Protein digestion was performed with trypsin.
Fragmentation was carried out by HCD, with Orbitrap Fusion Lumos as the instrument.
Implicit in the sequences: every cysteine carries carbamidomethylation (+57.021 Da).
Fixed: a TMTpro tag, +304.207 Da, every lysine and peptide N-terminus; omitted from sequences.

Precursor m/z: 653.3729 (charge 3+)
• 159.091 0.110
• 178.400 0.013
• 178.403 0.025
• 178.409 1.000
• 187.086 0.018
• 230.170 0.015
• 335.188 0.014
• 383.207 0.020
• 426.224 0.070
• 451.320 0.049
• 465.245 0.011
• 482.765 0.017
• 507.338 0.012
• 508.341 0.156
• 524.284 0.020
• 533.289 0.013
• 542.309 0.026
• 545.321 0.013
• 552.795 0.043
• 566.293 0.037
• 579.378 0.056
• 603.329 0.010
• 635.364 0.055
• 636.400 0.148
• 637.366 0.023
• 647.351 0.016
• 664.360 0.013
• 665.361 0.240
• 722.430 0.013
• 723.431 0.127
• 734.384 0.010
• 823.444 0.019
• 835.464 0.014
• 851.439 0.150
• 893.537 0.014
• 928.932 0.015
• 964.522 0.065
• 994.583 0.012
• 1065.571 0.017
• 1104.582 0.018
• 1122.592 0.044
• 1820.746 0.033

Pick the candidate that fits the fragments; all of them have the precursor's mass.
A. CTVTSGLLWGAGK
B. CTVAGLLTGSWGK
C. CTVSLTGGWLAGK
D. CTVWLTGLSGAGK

Answer: D
Per candidate, the matched b and y ions number 7 for A, 5 for B, 6 for C and 14 for D.

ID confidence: 99%
Peak identities: 159.091 is imm(W) | 451.320 is y1 | 465.245 is b1 | 508.341 is y2 | 566.293 is b2 | 579.378 is y3 | 636.400 is y4 | 637.366 is a3 | 647.351 is b3-H2O | 665.361 is b3 | 723.431 is y5 | 823.444 is a4 | 851.439 is b4 | 893.537 is y7 | 964.522 is b5 | 994.583 is y8 | 1065.571 is b6 | 1104.582 is b7-H2O | 1122.592 is b7